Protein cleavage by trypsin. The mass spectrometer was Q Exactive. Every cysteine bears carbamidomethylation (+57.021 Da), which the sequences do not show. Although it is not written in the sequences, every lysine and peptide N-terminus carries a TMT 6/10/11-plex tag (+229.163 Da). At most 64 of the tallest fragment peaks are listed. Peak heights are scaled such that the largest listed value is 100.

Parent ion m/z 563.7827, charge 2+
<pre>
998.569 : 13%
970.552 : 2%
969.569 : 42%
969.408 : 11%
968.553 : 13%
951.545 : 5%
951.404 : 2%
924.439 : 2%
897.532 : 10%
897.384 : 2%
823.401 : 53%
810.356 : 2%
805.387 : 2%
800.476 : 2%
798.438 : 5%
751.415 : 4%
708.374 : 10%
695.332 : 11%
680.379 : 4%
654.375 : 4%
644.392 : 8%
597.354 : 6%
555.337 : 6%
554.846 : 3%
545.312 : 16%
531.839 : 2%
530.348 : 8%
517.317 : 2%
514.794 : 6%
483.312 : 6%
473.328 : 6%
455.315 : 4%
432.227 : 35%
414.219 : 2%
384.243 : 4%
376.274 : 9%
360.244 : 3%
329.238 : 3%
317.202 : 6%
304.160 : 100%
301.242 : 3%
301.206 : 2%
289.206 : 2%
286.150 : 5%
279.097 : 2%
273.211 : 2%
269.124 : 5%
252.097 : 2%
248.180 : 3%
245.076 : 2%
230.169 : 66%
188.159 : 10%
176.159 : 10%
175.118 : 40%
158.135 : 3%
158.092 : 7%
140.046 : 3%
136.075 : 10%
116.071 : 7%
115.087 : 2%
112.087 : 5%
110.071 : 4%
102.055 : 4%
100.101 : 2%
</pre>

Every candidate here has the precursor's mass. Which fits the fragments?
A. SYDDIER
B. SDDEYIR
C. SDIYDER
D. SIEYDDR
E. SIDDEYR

Best fit: C

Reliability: 99%
Ions assigned: imm. E 102.06, imm. R-17 112.09, imm. Y 136.08, y1-17 158.09, y1 175.12, intact tag 230.17, int. DE 245.08, int. YD 279.10, y2-18 286.15, a1 289.21, y2 304.16, b1 317.20, b2-18 414.22, b2 432.23, a3 517.32, b3 545.31, a4 680.38, y5 695.33, b4 708.37, b5-18 805.39, y6 810.36, b5 823.40